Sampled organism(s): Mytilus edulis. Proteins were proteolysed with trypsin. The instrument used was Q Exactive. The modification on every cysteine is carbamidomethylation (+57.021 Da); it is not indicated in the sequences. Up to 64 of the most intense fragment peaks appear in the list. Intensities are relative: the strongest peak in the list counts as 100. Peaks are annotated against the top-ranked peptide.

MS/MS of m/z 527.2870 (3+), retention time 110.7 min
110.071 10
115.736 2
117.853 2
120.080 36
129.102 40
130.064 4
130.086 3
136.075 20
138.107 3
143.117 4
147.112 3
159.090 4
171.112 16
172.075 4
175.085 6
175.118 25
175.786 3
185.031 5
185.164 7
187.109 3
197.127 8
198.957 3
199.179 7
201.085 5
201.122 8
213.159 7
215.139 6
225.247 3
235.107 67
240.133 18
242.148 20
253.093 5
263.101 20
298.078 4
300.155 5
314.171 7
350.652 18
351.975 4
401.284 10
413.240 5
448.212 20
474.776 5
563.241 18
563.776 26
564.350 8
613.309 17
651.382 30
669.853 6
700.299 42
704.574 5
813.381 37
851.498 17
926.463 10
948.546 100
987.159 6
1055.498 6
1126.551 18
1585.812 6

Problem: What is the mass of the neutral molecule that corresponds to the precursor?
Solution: First m/z − 1.00728, then × 3: 1578.839 Da.

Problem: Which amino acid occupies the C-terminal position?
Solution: R = arginine.

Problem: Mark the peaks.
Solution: 175.118 = y1 +R; 448.212 = y4 +ASD; 563.241 = y5 +D; 700.299 = y6 +H; 350.652 = y6²⁺; 813.381 = y7 +L; 926.463 = y8 +I; 1055.498 = y9 +E; 1126.551 = y10 +A; 563.776 = y10²⁺; 613.309 = y11²⁺ +V; 669.853 = y12²⁺ +L; 242.148 = b3 +AGI; 300.155 = internal VAE; 314.171 = internal AEI; 413.240 = internal LVAE; 110.071 = imm. H

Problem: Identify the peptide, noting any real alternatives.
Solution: AGILVAEILHDASDR (prob. 99%)